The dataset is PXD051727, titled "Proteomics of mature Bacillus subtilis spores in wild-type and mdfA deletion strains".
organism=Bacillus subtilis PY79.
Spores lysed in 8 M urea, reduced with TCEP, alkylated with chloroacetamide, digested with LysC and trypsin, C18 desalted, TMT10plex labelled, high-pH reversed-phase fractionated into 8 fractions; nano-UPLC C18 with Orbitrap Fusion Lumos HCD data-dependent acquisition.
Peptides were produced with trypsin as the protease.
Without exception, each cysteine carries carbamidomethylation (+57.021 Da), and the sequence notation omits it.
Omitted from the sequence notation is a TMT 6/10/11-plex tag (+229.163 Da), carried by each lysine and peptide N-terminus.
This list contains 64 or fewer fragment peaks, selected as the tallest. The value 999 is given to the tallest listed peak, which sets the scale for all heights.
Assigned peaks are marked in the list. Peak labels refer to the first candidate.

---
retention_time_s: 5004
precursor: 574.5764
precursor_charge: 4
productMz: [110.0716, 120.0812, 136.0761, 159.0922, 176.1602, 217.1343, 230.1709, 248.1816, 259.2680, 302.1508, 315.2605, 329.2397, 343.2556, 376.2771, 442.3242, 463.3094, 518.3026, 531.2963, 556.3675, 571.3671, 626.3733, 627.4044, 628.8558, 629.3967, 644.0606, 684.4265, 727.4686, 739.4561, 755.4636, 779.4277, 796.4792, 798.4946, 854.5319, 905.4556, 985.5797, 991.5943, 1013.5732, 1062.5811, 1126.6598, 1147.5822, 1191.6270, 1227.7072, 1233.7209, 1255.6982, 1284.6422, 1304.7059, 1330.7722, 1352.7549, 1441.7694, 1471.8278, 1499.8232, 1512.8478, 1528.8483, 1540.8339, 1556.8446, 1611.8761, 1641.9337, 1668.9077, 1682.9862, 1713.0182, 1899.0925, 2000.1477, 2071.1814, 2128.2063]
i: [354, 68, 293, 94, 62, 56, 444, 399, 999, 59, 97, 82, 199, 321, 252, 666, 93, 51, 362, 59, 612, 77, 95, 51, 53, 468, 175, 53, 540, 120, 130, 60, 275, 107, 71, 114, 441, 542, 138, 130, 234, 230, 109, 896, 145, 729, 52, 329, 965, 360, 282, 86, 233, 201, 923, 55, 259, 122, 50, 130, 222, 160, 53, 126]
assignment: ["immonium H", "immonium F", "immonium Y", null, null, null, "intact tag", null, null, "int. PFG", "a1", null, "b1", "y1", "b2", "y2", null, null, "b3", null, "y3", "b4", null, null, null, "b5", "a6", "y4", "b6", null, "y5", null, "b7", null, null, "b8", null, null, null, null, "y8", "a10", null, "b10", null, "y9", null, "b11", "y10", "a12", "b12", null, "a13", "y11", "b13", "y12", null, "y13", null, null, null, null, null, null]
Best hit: LVNAGAVHLEPFGIYSK with a sodium ion in place of a proton (+21.982 Da); the site is not settled 0.90
Species: Bacillus subtilis
Measured neutral mass: 2294.276 Da